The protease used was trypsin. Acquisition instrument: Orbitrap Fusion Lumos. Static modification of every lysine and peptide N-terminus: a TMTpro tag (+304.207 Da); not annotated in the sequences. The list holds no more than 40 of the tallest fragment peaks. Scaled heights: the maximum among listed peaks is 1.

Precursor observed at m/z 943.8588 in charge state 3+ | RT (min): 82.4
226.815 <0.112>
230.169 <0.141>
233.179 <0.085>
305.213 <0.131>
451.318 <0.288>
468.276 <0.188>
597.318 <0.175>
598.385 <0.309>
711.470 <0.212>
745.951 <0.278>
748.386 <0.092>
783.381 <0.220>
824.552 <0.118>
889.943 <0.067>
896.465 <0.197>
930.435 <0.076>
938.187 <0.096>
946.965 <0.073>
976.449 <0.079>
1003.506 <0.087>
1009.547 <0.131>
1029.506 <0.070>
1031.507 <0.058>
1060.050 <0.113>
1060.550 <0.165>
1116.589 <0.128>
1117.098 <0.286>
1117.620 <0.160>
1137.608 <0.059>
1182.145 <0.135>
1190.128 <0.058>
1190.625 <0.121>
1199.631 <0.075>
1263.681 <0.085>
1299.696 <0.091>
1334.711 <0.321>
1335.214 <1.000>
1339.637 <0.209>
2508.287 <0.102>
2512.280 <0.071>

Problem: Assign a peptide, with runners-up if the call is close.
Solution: YEGEIIQSDRPGENILLFK
Match confidence: firm

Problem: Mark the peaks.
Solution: y2 (598.39), y1 (451.32), b17^2+ 13C (1117.10), y10^2+ (745.95), b4 (783.38), y3 (711.47), b5 (896.47), b1 (468.28), b2 (597.32), b16^2+ 13C (1060.55), whole tag (305.21), b6 (1009.55), b17^2+ (1116.59), b18^2+ 13C (1190.63), y4 (824.55), b16^2+ (1060.05), p-NH3^3+ (938.19), b10^2+ (748.39), b15^2+ (1003.51), b14^2+ (946.97), b13^2+ (889.94), b7 (1137.61), b18^2+ (1190.13)

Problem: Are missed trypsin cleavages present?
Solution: Missed cleavages: none.